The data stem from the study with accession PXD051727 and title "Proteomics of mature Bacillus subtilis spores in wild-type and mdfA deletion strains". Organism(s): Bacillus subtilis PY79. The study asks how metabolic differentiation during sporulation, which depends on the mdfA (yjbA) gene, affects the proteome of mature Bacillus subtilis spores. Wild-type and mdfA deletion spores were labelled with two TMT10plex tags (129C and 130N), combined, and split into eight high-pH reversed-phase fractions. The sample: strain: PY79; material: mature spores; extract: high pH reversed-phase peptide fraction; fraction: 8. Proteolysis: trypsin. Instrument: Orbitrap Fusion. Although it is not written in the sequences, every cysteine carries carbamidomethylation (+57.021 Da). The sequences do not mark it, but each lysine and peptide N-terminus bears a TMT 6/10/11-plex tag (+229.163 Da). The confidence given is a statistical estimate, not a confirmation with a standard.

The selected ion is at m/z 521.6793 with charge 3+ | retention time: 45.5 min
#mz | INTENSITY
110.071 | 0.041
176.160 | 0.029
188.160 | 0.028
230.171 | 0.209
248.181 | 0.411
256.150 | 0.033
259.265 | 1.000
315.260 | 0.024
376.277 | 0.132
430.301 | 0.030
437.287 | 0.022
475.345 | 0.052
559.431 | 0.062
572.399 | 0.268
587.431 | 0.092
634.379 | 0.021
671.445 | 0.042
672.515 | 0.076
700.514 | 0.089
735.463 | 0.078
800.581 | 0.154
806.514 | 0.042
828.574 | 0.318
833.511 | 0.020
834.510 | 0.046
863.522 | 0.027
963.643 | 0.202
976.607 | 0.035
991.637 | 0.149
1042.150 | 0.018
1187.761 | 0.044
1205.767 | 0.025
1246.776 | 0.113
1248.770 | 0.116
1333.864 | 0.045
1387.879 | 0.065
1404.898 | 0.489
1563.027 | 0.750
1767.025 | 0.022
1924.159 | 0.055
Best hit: KLQYPVK
Posterior probability: 99%
Alternative assignments: none
Modifications: only the fixed ones
Calculated mass: 1562.0164 Da
Share of listed intensity explained: 50%
Bonds covered: 6 of 6
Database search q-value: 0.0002
From protein: Protein CotJC (cotJC, Q45538)
Protein positions: 7-13
Organism: Bacillus subtilis
Order taken from the database: none
Annotation: 230.171: cleaved tag, 376.277: y1, 475.345: y2, 559.431: a1, 572.399: y3, 587.431: b1, 672.515: a2, 700.514: b2, 735.463: y4, 800.581: a3, 828.574: b3, 863.522: y5, 963.643: a4, 976.607: y6, 991.637: b4, 1187.761: b6, 1563.027: parent